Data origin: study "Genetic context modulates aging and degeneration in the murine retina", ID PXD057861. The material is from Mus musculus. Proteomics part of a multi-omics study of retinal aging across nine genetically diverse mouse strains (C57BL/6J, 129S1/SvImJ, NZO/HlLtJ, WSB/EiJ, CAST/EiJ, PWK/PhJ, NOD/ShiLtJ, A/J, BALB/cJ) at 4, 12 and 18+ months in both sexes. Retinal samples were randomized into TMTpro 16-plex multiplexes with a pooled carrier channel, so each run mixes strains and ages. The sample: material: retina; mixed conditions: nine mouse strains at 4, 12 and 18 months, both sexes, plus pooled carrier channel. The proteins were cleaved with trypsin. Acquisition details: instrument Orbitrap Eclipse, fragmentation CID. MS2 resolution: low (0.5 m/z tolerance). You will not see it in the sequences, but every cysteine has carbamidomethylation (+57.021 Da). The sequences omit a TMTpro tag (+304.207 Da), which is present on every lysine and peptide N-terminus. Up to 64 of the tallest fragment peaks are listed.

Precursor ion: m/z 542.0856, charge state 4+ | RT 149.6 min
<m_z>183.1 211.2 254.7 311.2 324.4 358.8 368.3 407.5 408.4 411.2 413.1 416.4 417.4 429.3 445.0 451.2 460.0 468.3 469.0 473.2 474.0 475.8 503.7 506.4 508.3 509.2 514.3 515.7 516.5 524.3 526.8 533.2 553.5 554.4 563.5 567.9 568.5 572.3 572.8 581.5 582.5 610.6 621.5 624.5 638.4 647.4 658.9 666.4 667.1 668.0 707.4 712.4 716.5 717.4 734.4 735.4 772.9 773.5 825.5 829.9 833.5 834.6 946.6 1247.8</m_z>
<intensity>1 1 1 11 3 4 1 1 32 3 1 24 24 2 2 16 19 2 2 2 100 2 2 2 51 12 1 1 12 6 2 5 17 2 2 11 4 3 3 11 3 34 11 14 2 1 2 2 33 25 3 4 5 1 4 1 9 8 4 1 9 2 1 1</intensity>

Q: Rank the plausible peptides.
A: {"SALASVIMGLSPILGK": "99%"}

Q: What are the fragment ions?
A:
311.2,y3^2+
416.4,y5^2+
417.4,b6^2+
451.2,y1
460.0,y6^2+
474.0,b7^2+
508.3,y2
509.2,y2 isotope
516.5,y7^2+
567.9,b9^2+
610.6,y9^2+
621.5,y3
624.5,b10^2+
667.1,y10^2+
772.9,b13^2+
833.5,b6
834.6,b6 isotope